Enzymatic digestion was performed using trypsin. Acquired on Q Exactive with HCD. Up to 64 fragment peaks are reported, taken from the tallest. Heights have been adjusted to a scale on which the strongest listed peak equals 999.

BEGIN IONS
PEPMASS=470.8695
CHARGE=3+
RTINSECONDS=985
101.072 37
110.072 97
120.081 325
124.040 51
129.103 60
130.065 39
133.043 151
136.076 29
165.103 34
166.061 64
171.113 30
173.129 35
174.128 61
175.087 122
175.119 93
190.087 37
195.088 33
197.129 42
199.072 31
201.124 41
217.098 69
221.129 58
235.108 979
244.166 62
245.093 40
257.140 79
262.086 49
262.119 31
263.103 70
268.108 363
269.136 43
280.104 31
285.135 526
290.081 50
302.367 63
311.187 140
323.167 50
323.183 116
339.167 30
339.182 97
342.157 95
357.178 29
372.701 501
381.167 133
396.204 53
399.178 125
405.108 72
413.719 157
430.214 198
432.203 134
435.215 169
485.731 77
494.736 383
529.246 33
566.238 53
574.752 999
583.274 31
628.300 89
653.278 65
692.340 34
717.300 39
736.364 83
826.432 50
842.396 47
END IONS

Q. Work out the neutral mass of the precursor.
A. 1409.587 Da, from (m/z − 1.00728) × 3.

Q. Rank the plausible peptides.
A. DFC(cam)EDVGRPC(cam)R
Probability correct: 0.99

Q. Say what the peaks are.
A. y1 = 175.119 | y3 = 432.203 | y5 2+ = 323.167 | y6 2+ = 372.701 | y7 2+ = 430.214 | y8 2+ = 494.736 | y9 2+ = 574.752 | b2 = 263.103 | y5-NH3 = 628.300 | y7-NH3 = 842.396 | y8-H2O 2+ = 485.731 | y9-NH3 2+ = 566.238 | b2-H2O = 245.093 | a2 = 235.108 | int. C(cam)E-CO = 262.086 | int. C(cam)E = 290.081 | int. C(cam)ED = 405.108 | immonium F = 120.081 | immonium C(cam) = 133.043

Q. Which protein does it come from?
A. Enhanced entry protein EnhA (JBK99_10030, A0A128TSY4), residues 90 to 100; number of other genes with the same peptide: 4.

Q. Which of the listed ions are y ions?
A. y1, y3, y5, y6, y7, y8 and y9.

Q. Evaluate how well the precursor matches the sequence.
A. The m/z should be 470.8678 in theory, so the error is +3.6 ppm.

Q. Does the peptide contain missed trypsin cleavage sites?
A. Count: 0.